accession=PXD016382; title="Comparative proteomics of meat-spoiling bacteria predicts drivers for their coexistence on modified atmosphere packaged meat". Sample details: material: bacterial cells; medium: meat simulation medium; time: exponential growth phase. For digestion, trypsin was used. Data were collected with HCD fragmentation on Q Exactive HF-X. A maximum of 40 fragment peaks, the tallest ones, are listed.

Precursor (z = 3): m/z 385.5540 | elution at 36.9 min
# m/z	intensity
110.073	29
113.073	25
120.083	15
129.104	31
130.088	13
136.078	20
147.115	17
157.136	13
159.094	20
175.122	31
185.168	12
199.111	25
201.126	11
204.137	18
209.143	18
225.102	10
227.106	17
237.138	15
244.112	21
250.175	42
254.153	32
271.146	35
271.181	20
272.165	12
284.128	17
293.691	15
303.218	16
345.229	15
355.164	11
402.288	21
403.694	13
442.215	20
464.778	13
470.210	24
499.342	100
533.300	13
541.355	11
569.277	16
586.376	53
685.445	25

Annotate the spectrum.
y1+ = 175.122; y2+ = 303.218; y3+ = 402.288; y4+ = 499.342; y4++ = 250.175; y5+ = 586.376; y5++ = 293.691; y6+ = 685.445; y8++ = 464.778; b2+ = 227.106; b3+ = 284.128; b4+ = 470.210; b5+ = 569.277; a2+ = 199.111; a4+ = 442.215; internal GW = 244.112; Imm-W = 159.094

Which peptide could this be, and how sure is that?
PEGWVSPVKR (0.99)

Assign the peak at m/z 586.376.
m/z 586.376, ion y5+, the last 5 residues (SPVKR), charge 1+.

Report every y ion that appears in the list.
y1, y2, y3, y4, y5, y6 and y8.